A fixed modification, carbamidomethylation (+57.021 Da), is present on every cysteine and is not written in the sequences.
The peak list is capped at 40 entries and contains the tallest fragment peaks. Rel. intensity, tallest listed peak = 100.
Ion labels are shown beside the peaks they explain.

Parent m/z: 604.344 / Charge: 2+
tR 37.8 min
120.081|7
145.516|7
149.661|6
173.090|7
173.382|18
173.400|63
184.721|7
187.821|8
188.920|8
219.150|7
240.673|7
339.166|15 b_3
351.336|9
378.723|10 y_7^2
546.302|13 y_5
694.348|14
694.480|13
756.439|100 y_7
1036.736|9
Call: [Gln->pyro-Glu]-QNLIPIVQSGR 0.90
Modifications: cyclisation to pyroglutamate on the N-terminus
Elemental formula: C53H90N16O16
Theoretical neutral mass: 1206.6721 Da
Bonds covered: 3 of 10
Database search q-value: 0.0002
Protein's organism: Ferrimicrobium acidiphilum
Measured neutral mass: 1206.673 Da
Residues the ladder does not order: Q1-L3, P5-I6, V7-R11

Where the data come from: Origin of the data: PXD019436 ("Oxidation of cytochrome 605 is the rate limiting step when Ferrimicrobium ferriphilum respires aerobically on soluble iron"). Organism(s): Ferrimicrobium acidiphilum DSM 19497. Sample conditions: run type: fraction series; strain: DSM 19497; material: cells; fraction: basic reverse phase fraction 11. The proteins were cleaved with trypsin. MS2 spectra: HCD, acquired on Orbitrap Fusion.